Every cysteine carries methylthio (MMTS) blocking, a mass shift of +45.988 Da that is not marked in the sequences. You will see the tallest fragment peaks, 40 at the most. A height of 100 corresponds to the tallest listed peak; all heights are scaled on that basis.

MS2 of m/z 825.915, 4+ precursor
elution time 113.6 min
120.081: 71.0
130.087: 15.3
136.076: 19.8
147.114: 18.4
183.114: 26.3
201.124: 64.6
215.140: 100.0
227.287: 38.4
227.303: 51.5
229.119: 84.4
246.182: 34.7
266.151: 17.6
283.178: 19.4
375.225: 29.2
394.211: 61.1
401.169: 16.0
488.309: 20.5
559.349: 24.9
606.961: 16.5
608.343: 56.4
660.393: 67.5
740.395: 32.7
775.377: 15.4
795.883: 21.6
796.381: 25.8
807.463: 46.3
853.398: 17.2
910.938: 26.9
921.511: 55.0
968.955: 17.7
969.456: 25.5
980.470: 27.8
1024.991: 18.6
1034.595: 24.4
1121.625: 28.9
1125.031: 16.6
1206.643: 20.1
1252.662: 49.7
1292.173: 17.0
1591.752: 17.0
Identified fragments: 147.114 [y1+ +K]; 246.182 [y2+ +V]; 375.225 [y3+ +E]; 488.309 [y4+ +I]; 559.349 [y5+ +A]; 660.393 [y6+ +T]; 807.463 [y7+ +F]; 921.511 [y8+ +N]; 1034.595 [y9+ +L]; 1121.625 [y10+ +S]; 1252.662 [y11+ +M]; 1292.173 [y23++]; 229.119 [b2+ +ID]; 401.169 [b4+ +GD]; 606.961 [b17+++]; 1024.991 [b19++ +MV]; 130.087 [y1-NH3+]; 775.377 [b15-H2O++]; 1125.031 [b21-H2O++]; 201.124 [a2+]; 120.081 [F immonium]
Sequence: IDGDSTETANSLLHIHNMVMSLNFTAIEVK (99%)
Explained intensity: 54%
Neutral mass: 3299.631 Da

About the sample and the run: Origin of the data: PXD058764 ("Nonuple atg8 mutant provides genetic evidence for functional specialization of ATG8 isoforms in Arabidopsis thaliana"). The origin of the sample is Arabidopsis thaliana. The protease used was trypsin. Spectra were acquired by HCD fragmentation; the instrument was Orbitrap Exploris 480.